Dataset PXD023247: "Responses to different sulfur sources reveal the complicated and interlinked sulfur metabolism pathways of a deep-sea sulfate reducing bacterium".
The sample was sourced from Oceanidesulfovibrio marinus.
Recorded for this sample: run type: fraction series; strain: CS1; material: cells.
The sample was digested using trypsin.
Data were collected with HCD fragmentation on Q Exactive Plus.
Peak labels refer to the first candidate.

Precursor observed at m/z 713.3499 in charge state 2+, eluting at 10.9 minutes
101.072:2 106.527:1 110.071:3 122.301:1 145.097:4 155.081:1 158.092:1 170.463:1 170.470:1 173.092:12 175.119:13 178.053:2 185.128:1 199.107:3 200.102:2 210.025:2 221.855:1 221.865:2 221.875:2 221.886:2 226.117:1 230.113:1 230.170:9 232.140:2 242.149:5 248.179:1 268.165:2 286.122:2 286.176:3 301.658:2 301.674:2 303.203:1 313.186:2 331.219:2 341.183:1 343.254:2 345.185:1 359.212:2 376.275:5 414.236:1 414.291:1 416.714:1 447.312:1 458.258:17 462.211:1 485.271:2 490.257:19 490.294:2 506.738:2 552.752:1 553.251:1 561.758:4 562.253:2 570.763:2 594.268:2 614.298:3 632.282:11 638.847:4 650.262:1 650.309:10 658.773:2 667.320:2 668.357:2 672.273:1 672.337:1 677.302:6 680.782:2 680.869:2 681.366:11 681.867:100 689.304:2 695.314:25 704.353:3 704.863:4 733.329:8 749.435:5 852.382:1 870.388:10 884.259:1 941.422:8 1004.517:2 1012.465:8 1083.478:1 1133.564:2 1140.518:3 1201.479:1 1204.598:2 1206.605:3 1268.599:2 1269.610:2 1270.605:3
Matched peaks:
y1 +R: 175.119
y5: 632.282
y6 +T: 733.329
y7 +H: 870.388
y8 +A: 941.422
y9 +A: 1012.465
y9 2+: 506.738
y10 +Q: 1140.518
y10 2+: 570.763
b2 +TA: 173.092
b3 +L: 286.176
b4 +Q: 414.236
b5 +A: 485.271
y1-NH3: 158.092
y7-H2O: 852.382
y8-H2O 2+: 462.211
y10-H2O 2+: 561.758
y10-NH3 2+: 562.253
b2-H2O: 155.081
b3-H2O: 268.165
a2: 145.097
internal-ALQ: 313.186
immonium Q: 101.072
immonium H: 110.071
Top candidate: TALQAAHTPNMDR (confidence 0.99)
Modified residues: none; Calculated monoisotopic mass: 1424.6830 Da; Precursor error: +1.5 ppm; Bonds covered: 8 of 12; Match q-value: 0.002; Organism: Oceanidesulfovibrio marinus; Observed mass: 1424.685 Da; Residues the ladder does not order: T1-A2, P9-D12